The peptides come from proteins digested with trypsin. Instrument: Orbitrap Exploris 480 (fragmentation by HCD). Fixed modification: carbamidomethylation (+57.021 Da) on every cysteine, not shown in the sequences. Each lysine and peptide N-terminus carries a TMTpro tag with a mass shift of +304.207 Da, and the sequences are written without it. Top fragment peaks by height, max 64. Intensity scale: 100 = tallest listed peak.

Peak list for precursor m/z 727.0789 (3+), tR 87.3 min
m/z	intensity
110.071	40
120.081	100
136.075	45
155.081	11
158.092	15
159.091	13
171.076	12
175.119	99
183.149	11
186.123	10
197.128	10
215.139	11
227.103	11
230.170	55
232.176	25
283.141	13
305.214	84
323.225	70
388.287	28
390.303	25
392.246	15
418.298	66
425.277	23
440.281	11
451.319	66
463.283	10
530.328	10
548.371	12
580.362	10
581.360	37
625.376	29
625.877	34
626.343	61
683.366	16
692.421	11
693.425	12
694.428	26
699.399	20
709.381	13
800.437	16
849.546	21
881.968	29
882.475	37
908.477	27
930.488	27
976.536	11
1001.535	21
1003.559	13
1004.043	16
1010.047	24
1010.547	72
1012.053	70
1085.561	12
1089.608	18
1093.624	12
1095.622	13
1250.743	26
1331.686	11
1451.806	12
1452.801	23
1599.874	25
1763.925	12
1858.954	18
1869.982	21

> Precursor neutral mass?
From (m/z − 1.00728) × 3 we get 2178.215 Da.

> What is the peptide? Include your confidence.
LYFSDATLDKIER (confident, 99%)

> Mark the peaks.
120.08	Imm-F
136.08	Imm-Y
158.09	y1-NH3+
175.12	y1+
305.21	whole tag
390.30	a1+
418.30	b1+
425.28	y4++
530.33	y6-H2O++
581.36	b2+
625.38	y8++
625.88	y8++ 13C
849.55	y4+
930.49	b5+
1451.81	y10+

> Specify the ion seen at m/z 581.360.
You are looking at b2+ at m/z 581.360, which corresponds to the first 2 residues (LY), charge 1+.

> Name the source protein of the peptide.
Prolow-density lipoprotein receptor-related protein 1 (LRP1, Q07954), residues 2391 to 2403.

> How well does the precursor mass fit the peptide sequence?
Error in ppm: -1.5 (calculated m/z 727.0800).

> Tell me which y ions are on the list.
y1, y4, y8 and y10.